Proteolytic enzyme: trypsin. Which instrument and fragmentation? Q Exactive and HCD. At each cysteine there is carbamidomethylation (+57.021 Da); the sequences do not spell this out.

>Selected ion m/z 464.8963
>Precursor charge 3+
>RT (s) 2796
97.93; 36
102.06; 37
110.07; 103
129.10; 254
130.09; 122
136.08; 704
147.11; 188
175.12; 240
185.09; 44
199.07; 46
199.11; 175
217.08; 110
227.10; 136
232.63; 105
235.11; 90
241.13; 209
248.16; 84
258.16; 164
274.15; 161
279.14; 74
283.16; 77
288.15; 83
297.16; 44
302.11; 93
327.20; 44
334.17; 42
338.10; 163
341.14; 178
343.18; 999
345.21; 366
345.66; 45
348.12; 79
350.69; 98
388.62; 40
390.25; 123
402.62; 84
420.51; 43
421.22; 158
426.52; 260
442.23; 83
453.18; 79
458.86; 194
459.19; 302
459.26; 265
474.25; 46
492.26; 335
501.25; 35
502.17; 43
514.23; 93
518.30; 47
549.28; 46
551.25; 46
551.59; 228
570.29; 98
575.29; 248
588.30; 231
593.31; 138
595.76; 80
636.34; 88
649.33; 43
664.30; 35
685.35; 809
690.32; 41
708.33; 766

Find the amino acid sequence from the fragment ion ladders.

The precursor at m/z 464.8963, charge 3+, has a neutral mass of 1391.667 Da.

Beginning at water plus a proton (19.018), read the y ions from the C-terminus:
y1 147.11: +128.09 = K
y2 248.16: +101.05 = T
y3 345.21: +97.05 = P
y4 459.26: +114.05 = N
y5 588.30: +129.04 = E
y6 685.35: +97.05 = P
Difference between MH+ and the last y ion: 707.32 = a stretch of undetermined residues

b series, read from the N-terminus, beginning at a proton (1.007):
b2 258.16: +257.15 = possibly E + K, or R + T
b3 421.22: +163.06 = Y
b4 492.26: +71.04 = A
b5 593.31: +101.05 = T
b6 708.33: +115.02 = D

These steps get as far as [257.15 Da]YATDPENPTK, leaving the gaps open.

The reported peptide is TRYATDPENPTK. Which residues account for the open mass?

TR accounts for the 257.15 gap (calc. 257.149).
The whole peptide comes to 1391.668 Da, against 1391.667 measured.

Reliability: 99%
Fragment matches: 102.06 E immonium | 129.10 y1-H2O | 130.09 y1-NH3 | 136.08 Y immonium | 147.11 y1 | 199.07 internal TD-H2O | 199.11 internal PT | 217.08 internal TD | 227.10 internal PE | 235.11 internal YA | 241.13 b2-NH3 | 248.16 y2 | 258.16 b2 | 288.15 b5-H2O 2+ | 297.16 b5 2+ | 327.20 y3-H2O | 334.17 y6-H2O 2+ | 341.14 internal PEN | 343.18 y6 2+ | 345.21 y3 | 345.66 b6-H2O 2+ | 421.22 b3 | 442.23 y4-NH3 | 459.26 y4 | 474.25 b4-H2O | 492.26 b4 | 570.29 y5-H2O | 575.29 b5-H2O | 588.30 y5 | 593.31 b5 | 685.35 y6 | 690.32 b6-H2O | 708.33 b6